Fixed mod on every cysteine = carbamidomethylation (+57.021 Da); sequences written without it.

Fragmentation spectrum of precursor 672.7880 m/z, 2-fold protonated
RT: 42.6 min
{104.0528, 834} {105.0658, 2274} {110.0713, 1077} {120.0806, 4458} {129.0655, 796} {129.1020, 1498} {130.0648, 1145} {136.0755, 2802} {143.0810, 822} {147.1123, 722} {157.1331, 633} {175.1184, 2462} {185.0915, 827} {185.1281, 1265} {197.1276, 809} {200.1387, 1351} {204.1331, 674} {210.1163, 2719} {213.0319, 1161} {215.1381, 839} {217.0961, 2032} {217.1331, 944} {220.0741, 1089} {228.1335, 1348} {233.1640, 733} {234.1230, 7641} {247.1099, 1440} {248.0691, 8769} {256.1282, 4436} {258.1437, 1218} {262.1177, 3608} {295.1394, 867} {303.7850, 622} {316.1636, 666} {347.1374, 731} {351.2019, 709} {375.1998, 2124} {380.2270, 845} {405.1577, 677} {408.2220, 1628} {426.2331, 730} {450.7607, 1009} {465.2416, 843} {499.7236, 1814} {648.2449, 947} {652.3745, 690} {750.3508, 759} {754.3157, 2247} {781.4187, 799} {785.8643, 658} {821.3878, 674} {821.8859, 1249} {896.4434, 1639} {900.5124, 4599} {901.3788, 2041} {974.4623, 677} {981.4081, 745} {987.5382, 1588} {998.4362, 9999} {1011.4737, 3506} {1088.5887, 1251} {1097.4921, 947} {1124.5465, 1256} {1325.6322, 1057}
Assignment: SCVPFCENFGK
How sure: almost certain, 99%
Modifications: only the fixed ones
Elemental formula: C58H85N15O18S2
Monoisotopic mass: 1343.5638 Da
Mass error: -1.8 ppm
Cleavages seen: 8 of 10
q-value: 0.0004
Observed mass: 1343.561 Da
Peptide ends: one end was not made by the enzyme
Residues whose order the peaks leave open: S1-C2, C6-E7
Interpreted peaks: 998.4362 is y8 | 248.0691 is b2 | 120.0806 is imm F | 754.3157 is y6 | 901.3788 is y7 | 499.7236 is y8(2+) | 129.1020 is y1-H2O | 220.0741 is a2 | 648.2449 is PFCEN internal | 465.2416 is y4 | 981.4081 is y8-NH3 | 347.1374 is b3 | 147.1123 is y1 | 351.2019 is y3 | 405.1577 is PFC internal | 204.1331 is y2

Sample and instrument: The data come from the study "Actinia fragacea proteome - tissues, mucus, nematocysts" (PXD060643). This sample is of Actinia fragacea origin. Experimental condition: extract: SDT buffer protein extract, trypsin digest. Cleavage enzyme: trypsin. Fragmentation by HCD; spectra measured on Q Exactive HF.